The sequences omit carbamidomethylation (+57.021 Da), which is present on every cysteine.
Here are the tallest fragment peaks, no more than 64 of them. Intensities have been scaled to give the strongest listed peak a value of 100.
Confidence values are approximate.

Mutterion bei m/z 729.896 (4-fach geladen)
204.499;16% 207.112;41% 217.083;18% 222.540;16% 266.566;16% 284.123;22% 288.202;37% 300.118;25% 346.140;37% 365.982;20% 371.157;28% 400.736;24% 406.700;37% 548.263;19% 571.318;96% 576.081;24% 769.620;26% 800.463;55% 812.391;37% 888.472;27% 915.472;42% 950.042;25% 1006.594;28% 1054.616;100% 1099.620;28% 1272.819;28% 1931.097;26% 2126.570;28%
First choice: ATESFASDPILYRPVAVALDTKGPEIR - 60%; else none of these - 40%
Marked peaks: [(217.083, "internal ES"), (284.123, "b3-H2O"), (288.202, "y2"), (300.118, "internal SDP"), (371.157, "b4-H2O"), (400.736, "y7²⁺"), (571.318, "y5"), (800.463, "y7"), (915.472, "y8"), (1054.616, "y19²⁺"), (1099.620, "y10")]

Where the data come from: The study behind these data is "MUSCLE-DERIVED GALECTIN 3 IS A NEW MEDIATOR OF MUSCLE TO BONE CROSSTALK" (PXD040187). organism=Mus musculus. For digestion, trypsin was used. For these measurements the instrument was Q Exactive.